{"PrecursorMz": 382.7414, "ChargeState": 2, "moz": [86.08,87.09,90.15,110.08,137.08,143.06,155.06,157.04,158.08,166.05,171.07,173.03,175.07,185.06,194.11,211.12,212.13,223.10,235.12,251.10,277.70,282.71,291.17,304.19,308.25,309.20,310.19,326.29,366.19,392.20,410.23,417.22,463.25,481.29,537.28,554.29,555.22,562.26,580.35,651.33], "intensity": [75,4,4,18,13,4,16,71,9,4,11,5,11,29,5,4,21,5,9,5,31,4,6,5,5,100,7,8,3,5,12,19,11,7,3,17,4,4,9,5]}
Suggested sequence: ALVATPGK(+8), probability 99%
Modifications: a heavy SILAC label on K8
Formula: C28[13C]6H61N7[15N]2O10
Calculated monoisotopic mass: 763.4683 Da
Matched intensity: 64%
Protein: Nucleolin (NCL, P19338)
Position in protein: 117-124
Organism: Homo sapiens
Neutral mass: 763.468 Da
Stretches of unproven order: A1-L2
Peak annotations:
y3: 309.20
imm L/I: 86.08
a2: 157.04
b2: 185.06
y2: 212.13
y1: 155.06
y1-18: 137.08
y4: 410.23
y5-18: 463.25
y6: 580.35
y5: 481.29
y4-18: 392.20
y2-18: 194.11
y6-18: 562.26

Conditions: Species sampled: Homo sapiens. Instrument = Orbitrap Fusion. Fragment masses are of low resolution, good to about 0.5 m/z.